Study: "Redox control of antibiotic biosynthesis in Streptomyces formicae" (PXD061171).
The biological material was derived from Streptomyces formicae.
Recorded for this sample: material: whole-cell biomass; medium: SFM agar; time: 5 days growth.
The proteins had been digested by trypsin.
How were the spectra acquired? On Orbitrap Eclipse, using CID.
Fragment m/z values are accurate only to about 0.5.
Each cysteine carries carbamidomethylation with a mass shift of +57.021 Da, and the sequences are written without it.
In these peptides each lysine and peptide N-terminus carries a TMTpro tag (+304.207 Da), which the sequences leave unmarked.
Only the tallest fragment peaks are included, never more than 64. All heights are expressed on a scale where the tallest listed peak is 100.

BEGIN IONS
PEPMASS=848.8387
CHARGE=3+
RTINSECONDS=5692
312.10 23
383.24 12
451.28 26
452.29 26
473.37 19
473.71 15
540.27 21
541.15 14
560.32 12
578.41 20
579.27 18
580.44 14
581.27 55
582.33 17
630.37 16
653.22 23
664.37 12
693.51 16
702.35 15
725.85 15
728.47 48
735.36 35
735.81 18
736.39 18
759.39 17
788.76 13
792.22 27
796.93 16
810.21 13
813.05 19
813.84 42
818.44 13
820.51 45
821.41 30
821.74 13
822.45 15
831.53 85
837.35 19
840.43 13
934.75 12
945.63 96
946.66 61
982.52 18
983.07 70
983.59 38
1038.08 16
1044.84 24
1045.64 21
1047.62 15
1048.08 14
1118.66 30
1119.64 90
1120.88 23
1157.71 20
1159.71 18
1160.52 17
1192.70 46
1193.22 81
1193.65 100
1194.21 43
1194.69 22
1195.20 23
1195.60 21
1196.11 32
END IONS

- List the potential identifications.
  FEPGIPVDVELVPLAGKR
Confidence: confident, 99%
Competing matches: -

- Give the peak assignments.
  {"y3+": 664.37, "y6+": 945.63, "y7+": 1044.84, "y8+": 1157.71, "y10++": 693.51, "y16++": 983.07, "b1+": 452.29, "b2+": 581.27, "b8+": 1159.71, "y6++ or b6++": 473.37, "y4+ or b4+": 735.36, "b2+ iso1": 582.33, "y6+ iso1": 946.66}

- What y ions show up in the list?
  y3, y6, y7, y8, y10 and y16.

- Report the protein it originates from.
  Urease subunit beta (ureB, A0A291Q1B3), residues 83 to 100.

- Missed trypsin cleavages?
  Yes: after K17 (1 in all).